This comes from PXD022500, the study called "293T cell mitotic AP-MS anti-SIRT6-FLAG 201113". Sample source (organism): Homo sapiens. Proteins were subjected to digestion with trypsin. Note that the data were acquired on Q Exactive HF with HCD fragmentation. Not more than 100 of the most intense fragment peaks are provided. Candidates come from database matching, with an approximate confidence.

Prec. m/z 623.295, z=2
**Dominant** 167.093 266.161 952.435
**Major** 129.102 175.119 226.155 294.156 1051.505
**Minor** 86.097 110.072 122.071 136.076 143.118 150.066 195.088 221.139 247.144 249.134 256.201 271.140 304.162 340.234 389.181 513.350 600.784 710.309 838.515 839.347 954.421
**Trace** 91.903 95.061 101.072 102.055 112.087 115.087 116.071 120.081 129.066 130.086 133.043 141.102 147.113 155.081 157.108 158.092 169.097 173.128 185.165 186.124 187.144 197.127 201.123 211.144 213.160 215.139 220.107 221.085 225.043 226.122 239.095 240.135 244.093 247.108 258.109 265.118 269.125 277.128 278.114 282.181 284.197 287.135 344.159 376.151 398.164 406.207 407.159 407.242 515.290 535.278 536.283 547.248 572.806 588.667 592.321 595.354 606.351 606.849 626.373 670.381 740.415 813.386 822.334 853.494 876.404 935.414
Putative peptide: [Carbamidomethyl]-HVLEYNEER (prob. 45%) / H[Carbamidomethyl]VLEYNEER (prob. 45%)
The site of the modification is ambiguous.
From protein: U3 small nucleolar ribonucleoprotein protein IMP3 (IMP3, Q9NV31) | Location: 169-177
Interpreted peaks (first sequence):
m/z 86.097: imm L/I
m/z 102.055: imm E
m/z 110.072: imm H
m/z 112.087: imm R-NH3
m/z 136.076: imm Y
m/z 157.108: y1-H2O
m/z 158.092: y1-NH3
m/z 167.093: a1
m/z 175.119: y1
m/z 185.165: internal-VL-CO
m/z 195.088: b1
m/z 213.160: internal-VL
m/z 244.093: internal-NE
m/z 266.161: a2
m/z 278.114: internal-YN
m/z 287.135: y2-NH3
m/z 294.156: b2
m/z 304.162: y2
m/z 407.159: internal-EYN
m/z 407.242: b3
m/z 536.283: b4
m/z 547.248: y4
m/z 710.309: y5
m/z 813.386: b6
m/z 822.334: y6-NH3
m/z 839.347: y6
m/z 935.414: y7-NH3
m/z 952.435: y7
m/z 1051.505: y8